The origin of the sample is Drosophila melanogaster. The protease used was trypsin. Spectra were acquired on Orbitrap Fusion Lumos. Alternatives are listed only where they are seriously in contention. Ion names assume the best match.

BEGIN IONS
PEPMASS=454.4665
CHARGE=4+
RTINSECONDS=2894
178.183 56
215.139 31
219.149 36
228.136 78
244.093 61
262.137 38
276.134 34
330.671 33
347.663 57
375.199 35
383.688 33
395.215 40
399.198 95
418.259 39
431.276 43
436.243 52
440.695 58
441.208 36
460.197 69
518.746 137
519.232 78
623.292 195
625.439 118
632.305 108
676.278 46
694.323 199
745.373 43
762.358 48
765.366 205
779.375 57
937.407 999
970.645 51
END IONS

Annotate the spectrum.
b2 228.136
internal GDA 244.093
y2 262.137
internal FQ 276.134
y6^2 347.663
b3 375.199
y3 399.198
y8^2 440.695
y9-H2O^2 460.197
y10^2 518.746
y4-NH3 519.232
y5 623.292
b5 632.305
y6 694.323
b6-NH3 762.358
y7 765.366
b6 779.375
y9 937.407

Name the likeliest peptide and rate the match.
#1 INFQEFVGDAASHHDK | 0.99

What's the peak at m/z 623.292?
Peak m/z 623.292 -> y5: the last 5 residues (SHHDK), charge 1+.